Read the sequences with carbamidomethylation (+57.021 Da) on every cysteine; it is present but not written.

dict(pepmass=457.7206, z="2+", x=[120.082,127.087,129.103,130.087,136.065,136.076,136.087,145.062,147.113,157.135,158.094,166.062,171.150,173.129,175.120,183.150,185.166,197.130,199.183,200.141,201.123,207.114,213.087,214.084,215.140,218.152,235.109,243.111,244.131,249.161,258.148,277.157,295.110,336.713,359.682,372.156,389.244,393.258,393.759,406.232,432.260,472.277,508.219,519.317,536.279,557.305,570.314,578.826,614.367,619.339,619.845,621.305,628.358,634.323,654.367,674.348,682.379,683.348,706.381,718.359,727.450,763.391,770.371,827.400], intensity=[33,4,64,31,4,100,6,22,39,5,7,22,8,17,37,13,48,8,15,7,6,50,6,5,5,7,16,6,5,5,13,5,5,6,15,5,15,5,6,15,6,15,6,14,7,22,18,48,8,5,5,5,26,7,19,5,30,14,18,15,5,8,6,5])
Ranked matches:
1. SGSFM[+15.9949]LEK, probability 99%
PTMs: oxidation on M5
Elemental formula: C39H63N9O14S
Theoretical neutral mass: 913.4215 Da
Residues the ladder does not order: L6-E7
Fragment ions:
  147.113 y1
  389.244 y3
  536.279 y4
  683.348 y5
  770.371 y6
  827.400 y7
  145.062 b2
  129.103 y1-H2O
  130.087 y1-NH3
  258.148 y2-H2O
  472.277 y4-CH4SO
  706.381 y6-CH4SO
  214.084 b3-H2O
  120.082 imm. F

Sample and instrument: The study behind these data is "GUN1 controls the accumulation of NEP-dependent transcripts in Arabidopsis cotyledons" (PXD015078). This one is from Arabidopsis thaliana. Sample details: strain: Col-0; genotype: wild type; material: seedlings (cotyledons); treatment: lincomycin; time: 6 days after sowing; extract: soluble protein fraction. Protein digestion was performed with trypsin. Spectra from Q Exactive.